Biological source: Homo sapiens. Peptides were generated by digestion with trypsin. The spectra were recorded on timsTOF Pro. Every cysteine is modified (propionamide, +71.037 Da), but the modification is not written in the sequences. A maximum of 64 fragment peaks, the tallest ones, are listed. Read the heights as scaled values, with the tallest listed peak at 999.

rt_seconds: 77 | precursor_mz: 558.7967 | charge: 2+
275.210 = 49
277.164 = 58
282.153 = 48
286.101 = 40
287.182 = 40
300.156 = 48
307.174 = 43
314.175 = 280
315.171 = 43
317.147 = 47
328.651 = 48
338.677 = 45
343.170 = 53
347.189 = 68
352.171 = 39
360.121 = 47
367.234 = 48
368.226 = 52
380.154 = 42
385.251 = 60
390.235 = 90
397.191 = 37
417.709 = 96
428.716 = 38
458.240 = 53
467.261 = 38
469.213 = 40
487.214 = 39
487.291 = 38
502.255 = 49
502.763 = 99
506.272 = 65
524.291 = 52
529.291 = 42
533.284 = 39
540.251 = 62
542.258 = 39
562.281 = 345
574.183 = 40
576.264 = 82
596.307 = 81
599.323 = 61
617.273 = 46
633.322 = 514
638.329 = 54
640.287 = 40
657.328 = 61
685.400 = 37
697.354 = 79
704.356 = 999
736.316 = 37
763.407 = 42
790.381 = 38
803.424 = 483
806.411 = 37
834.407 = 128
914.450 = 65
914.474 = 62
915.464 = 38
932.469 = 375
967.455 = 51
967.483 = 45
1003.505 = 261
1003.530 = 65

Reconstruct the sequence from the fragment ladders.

Charge 2+ and m/z 558.7967 put the neutral mass of the precursor at 1115.579 Da.

Stepping through the y ions from the C-terminus, beginning from water plus a proton (19.018):
y2 275.210: +256.192 = tentatively K + K
y3 390.235: +115.025 = D
y5 562.281: +172.046 = a gap that fits D + G (order open)
y6 633.322: +71.041 = A
y7 704.356: +71.034 = A
y8 803.424: +99.068 = V
y9 932.469: +129.045 = E
y10 1003.505: +71.036 = A
Subtract the last y ion from the whole peptide (MH+): 113.08 = L/I

These steps get as far as LAEVAA[172.046]D[256.192], leaving the gaps open. Leu and Ile weigh the same, so both are written L.

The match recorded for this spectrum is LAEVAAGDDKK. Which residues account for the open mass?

- GD: calculated 172.048, observed 172.046
- KK: calculated 256.190, observed 256.192
The whole peptide comes to 1115.582 Da, against 1115.579 measured.

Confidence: 99%
Fragment assignments:
275.210  y2
300.156  int. AEV
314.175  b3
390.235  y3
502.255  y10(2+)
562.281  y5
633.322  y6
704.356  y7
803.424  y8
914.450  y9-H2O
932.469  y9
1003.505  y10